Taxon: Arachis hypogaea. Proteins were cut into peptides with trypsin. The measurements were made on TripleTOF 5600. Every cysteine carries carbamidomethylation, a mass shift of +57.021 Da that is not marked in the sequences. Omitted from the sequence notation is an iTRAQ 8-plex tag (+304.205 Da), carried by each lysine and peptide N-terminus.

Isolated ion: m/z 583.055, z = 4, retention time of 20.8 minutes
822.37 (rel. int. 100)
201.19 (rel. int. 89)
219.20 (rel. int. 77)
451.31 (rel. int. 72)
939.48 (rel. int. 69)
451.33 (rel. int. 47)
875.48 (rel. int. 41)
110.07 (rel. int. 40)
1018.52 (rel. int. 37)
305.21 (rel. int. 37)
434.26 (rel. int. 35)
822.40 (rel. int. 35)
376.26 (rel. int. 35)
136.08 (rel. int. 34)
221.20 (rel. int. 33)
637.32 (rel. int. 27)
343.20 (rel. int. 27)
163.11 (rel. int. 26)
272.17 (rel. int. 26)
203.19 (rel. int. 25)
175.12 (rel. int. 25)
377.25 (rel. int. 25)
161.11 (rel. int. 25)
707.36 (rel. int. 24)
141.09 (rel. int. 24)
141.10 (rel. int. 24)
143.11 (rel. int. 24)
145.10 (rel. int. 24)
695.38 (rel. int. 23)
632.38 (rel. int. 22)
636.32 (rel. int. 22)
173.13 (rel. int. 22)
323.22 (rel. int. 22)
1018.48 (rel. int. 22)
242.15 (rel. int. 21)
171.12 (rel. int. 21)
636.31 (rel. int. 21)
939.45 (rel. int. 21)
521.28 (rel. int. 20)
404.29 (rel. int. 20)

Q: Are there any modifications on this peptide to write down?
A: Yes. Reportable: oxidation on M13.

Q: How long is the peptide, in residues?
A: 16 amino acid residues.

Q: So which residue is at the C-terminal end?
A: K, lysine.

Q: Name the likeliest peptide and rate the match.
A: ESDADITVAALPM[+15.9949]DEK
Confidence: 99%

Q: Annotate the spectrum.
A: {"y1": 451.31, "y3": 695.38, "y5": 939.48, "b1": 434.26, "b2": 521.28, "b3": 636.32, "b4": 707.36, "b5": 822.37, "y5-CH4SO": 875.48, "int VAA": 242.15, "tag ion": 305.21}

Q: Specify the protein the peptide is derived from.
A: Glucose-1-phosphate adenylyltransferase (Ahy_B07g088868, A0A444YFQ5), residues 231 to 246 (shared; other genes: 1).